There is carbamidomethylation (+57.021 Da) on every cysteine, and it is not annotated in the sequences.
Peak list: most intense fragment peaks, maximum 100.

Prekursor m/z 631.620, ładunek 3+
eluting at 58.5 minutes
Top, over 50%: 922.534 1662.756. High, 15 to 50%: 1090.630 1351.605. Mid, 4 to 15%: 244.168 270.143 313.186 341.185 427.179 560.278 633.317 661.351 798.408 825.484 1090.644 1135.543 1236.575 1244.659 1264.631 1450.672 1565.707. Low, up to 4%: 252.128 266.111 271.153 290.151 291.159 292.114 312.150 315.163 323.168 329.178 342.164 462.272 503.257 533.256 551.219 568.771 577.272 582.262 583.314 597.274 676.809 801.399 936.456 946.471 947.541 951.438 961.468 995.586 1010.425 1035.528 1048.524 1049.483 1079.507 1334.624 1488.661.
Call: ETPDVDTSSYHCNVLR [99%]
Mods: only the fixed ones; Formula: C78H121N23O30S; Explained intensity: 35%; Bond coverage: 9 of 15; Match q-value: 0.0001
Annotation: 661.35 y5, 798.41 y6, 961.47 y7, 1135.54 y9, 1236.58 y10, 1351.61 y11, 1450.67 y12, 1565.71 y13, 1662.76 y14, 427.18 internal PDVD

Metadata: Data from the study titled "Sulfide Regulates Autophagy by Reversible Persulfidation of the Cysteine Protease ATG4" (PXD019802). Species of origin: Arabidopsis thaliana. Conditions of this sample: genotype: wild type; material: leaf; treatment: abscisic acid; time: 3 h; medium: soil; extract: persulfidated proteins (tag-switch, streptavidin enrichment). Cleaved with trypsin. Tandem mass spectra were obtained on TripleTOF 5600.